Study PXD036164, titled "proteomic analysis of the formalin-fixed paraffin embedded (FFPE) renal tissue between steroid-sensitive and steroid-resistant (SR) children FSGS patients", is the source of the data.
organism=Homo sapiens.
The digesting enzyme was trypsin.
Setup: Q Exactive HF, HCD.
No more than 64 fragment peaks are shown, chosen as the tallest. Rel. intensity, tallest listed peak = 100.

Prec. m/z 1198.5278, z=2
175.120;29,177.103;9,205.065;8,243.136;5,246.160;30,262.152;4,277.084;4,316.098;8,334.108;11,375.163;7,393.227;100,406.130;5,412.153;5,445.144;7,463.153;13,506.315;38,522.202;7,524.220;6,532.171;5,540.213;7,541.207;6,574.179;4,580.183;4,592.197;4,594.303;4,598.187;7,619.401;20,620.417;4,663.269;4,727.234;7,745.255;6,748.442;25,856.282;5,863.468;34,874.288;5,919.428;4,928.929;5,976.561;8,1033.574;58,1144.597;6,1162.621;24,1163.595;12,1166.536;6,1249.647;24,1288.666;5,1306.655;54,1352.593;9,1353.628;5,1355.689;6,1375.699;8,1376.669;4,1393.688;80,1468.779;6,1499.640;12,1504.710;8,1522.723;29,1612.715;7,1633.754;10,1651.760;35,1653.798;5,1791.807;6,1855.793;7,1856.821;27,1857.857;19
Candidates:
1. FC(triox)LEGM(ox)EESGSEGLDELIFAR (confidence 85%)
Formula: C100H154N24O40S2 | Theoretical neutral mass: 2395.0196 Da | Share of listed intensity explained: 77% | Cleavages seen: 17 of 20 | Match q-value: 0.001 | Protein: Cytosolic non-specific dipeptidase (CNDP2, Q96KP4) | Residues: 160-180 | Protein's organism: Homo sapiens
What each peak is: y1 at 175.120, internal-GM(ox) at 205.065, internal-LE at 243.136, y2 at 246.160, internal-M(ox)E at 277.084, internal-EGM(ox)-H2O at 316.098, internal-EGM(ox) at 334.108, y3 at 393.227, internal-M(ox)EE at 406.130, b3 at 412.153, internal-EGM(ox)E at 463.153, y4 at 506.315, b4 at 541.207, y5 at 619.401, b6-H2O at 727.234, b6 at 745.255, y6 at 748.442, b7-H2O at 856.282, y7 at 863.468, b7 at 874.288, y17-H2O(2+) at 919.428, y8 at 976.561, y9 at 1033.574, y10-H2O at 1144.597, y10 at 1162.621, y11 at 1249.647, y12-H2O at 1288.666, y12 at 1306.655, y13-H2O at 1375.699, y13-NH3 at 1376.669, y13 at 1393.688, y14-H2O at 1504.710, y14 at 1522.723, y15-H2O at 1633.754, y15 at 1651.760